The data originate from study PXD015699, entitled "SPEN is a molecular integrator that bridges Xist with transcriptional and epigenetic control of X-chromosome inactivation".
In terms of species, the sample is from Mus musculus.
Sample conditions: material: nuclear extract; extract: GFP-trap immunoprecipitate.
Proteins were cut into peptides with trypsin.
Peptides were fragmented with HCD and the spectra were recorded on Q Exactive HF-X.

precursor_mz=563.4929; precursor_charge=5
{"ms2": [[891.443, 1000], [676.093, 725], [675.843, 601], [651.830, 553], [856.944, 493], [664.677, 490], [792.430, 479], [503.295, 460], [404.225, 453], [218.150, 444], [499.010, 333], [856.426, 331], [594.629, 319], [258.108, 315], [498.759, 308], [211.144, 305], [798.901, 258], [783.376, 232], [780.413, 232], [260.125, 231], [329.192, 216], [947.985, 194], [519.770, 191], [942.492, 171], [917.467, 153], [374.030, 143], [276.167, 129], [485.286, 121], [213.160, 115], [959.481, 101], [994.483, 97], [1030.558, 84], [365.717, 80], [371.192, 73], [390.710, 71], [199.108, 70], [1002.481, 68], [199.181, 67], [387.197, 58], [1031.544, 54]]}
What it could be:
1) IPPRGSDGPSHESEDFPRPLVTLPGR (prob. 0.60)
2) something unlisted (prob. 0.40)
Measured neutral mass: 2812.428 Da
Explained peaks: 211.144 b2, 329.192 y3, 390.710 b8^2, 780.413 b8, 792.430 y14^2, 856.944 y15^2